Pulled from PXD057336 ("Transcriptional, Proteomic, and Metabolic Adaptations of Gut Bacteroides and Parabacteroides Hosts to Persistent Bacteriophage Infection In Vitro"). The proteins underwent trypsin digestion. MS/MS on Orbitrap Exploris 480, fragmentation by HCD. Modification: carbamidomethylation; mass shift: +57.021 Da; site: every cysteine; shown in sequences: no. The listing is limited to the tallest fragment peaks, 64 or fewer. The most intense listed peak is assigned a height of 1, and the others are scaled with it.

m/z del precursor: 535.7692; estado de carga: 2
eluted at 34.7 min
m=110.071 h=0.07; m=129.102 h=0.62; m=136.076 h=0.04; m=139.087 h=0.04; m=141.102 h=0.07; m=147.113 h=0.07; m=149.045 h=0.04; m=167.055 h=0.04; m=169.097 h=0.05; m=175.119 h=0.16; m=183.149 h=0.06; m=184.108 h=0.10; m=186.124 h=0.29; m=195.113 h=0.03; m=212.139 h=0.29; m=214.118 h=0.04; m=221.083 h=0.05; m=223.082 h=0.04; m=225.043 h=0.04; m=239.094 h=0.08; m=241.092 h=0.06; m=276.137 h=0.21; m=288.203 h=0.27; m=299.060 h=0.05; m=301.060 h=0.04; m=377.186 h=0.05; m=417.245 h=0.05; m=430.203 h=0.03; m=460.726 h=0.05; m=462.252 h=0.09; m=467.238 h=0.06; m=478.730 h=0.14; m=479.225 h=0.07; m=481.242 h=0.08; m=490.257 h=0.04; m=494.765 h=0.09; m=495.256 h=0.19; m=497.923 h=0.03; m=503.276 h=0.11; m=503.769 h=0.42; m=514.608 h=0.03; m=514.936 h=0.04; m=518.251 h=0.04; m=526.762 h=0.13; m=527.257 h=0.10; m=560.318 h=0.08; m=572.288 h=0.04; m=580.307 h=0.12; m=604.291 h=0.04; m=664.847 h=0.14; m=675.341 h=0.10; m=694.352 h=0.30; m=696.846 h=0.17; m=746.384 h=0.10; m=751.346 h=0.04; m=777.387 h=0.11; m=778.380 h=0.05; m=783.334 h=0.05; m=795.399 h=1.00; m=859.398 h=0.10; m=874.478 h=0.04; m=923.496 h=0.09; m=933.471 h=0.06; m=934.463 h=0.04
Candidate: M(ox)KTNYEIR [99%]
Modified residues: oxidation on M1
Formula: C45H75N13O15S
Calculated mass: 1069.5226 Da
Explained intensity: 48%
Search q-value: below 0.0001
Peak annotations: 136.076 imm Y, 175.119 y1, 212.139 b2-CH4SO, 276.137 b2, 288.203 y2, 377.186 b3, 417.245 y3, 462.252 y7++, 503.769 precursor-CH4SO++, 526.762 precursor-H2O++, 527.257 precursor-NH3++, 580.307 y4, 694.352 y5, 777.387 y6-H2O, 778.380 y6-NH3, 783.334 b6, 795.399 y6, 923.496 y7
Looks chimeric with: NVGKDAM(ox)KADGTINR [z=3] - 214.118 b2, 560.318 y5, 675.341 y6, 746.384 y7, 874.478 y8